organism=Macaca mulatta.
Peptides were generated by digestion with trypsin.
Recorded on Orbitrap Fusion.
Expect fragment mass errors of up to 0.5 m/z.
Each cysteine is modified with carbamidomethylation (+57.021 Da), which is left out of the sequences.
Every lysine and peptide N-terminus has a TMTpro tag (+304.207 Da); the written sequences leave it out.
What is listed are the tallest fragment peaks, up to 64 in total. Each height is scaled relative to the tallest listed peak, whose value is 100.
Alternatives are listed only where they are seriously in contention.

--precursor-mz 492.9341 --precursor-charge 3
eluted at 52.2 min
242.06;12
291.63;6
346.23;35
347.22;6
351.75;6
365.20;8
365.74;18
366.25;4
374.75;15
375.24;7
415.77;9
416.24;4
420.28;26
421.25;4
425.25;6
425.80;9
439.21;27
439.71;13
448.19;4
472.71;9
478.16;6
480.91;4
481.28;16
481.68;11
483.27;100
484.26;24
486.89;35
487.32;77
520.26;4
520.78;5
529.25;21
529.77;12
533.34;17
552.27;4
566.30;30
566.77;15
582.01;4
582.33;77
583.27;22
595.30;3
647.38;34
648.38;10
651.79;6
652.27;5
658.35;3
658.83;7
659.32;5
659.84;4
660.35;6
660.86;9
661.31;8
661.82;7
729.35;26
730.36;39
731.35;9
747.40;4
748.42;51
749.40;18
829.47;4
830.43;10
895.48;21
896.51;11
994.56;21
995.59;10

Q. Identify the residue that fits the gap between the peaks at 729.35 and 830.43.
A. Between the peaks lies a gap of 101.08, matching threonine (T), for which the residue mass is 101.05.

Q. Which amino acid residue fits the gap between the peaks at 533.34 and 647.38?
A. The gap equals 114.04 and corresponds to asparagine (N), which has a residue mass of 114.04.

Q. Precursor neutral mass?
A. Subtract 1.00728 from the m/z and multiply the result by 3: 1475.780 Da.

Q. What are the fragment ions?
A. [(346.23, "y3 +GNR"), (483.27, "y4 +H"), (582.33, "y5 +V"), (291.63, "y5(2+)"), (729.35, "y6 +F"), (365.20, "y6(2+)"), (830.43, "y7 +T"), (415.77, "y7(2+)"), (472.71, "y8(2+) +N"), (529.25, "y9(2+) +I"), (420.28, "b1 +D"), (533.34, "b2 +I"), (647.38, "b3 +N"), (748.42, "b4 +T"), (374.75, "b4(2+)"), (895.48, "b5 +F"), (448.19, "b5(2+)"), (994.56, "b6 +V"), (566.30, "b7(2+) +H"), (651.79, "b9(2+) +GN"), (520.26, "y9-18(2+)"), (730.36, "b4-18"), (439.21, "b5-18(2+)"), (487.32, "precursor-18(3+)"), (421.25, "b1+i"), (484.26, "y4+i"), (583.27, "y5+i"), (648.38, "b3+i"), (731.35, "b4-18+i"), (749.40, "b4+i"), (896.51, "b5+i"), (995.59, "b6+i")]

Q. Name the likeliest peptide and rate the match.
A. DINTFVHGNR (0.99)

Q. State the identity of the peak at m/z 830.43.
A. At m/z 830.43: y7, corresponding to the last 7 residues (TFVHGNR), charge 1+.

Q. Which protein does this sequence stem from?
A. Angiogenin (ANG, Q8WN63), residues 65 to 74 (not unique: other genes encoding it, 2).